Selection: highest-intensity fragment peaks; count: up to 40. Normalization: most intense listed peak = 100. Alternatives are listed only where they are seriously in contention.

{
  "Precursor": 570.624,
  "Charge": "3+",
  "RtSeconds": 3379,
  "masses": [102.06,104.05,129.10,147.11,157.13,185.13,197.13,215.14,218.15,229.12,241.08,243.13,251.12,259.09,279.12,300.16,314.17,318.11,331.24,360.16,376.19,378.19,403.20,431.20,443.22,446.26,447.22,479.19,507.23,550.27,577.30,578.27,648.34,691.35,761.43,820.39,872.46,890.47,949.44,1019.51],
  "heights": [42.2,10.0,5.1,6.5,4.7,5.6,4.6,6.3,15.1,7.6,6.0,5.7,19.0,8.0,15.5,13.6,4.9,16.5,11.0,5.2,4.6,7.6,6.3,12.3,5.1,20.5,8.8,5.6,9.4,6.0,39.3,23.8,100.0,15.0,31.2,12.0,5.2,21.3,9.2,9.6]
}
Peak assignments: 147.11 = y1 | 218.15 = y2 | 331.24 = y3 | 446.26 = y4 | 577.30 = y5 | 648.34 = y6 | 761.43 = y7 | 890.47 = y8 | 1019.51 = y9 | 279.12 = b2 | 378.19 = b3 | 507.23 = b4 | 578.27 = b5 | 691.35 = b6 | 820.39 = b7 | 949.44 = b8 | 129.10 = y1-18 | 872.46 = y8-18 | 251.12 = a2 | 550.27 = a5 | 157.13 = int(AL-28) | 185.13 = int(AL) | 215.14 = int(LE-28) | 229.12 = int(VE) | 241.08 = int(EE-18) | 243.13 = int(LE) | 259.09 = int(EE) | 300.16 = int(VEA) | 314.17 = int(EAL) | 318.11 = int(AMD) | 360.16 = int(MDI) | 376.19 = int(FVE) | 431.20 = int(IAMD) | 443.22 = int(EALE) | 102.06 = imm. E | 104.05 = imm. M
Candidate peptides:
- MFVEALEEIAMDIAK [99%]
Mods: none | Chemical formula: C76H124N16O24S2 | Bond coverage: 13 of 14 | Protein match: Archaeal histone A (HMmA, Q6M085)

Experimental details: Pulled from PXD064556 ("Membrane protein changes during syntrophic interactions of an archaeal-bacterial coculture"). Species in the dataset: Nitratidesulfovibrio vulgaris str. Hildenborough and Methanococcus maripaludis S2. The study examines how membrane proteins change when the methanogenic archaeon Methanococcus maripaludis grows in syntrophic coculture with the bacterium Desulfovibrio vulgaris. Monocultures of each partner and cocultures were grown anaerobically in CCMA medium to stationary phase, in 5 biological replicates each, and analysed by label-free proteomics. Protein cleavage by trypsin. Mass spectrometer: Orbitrap Exploris 480. Fragmentation method: HCD.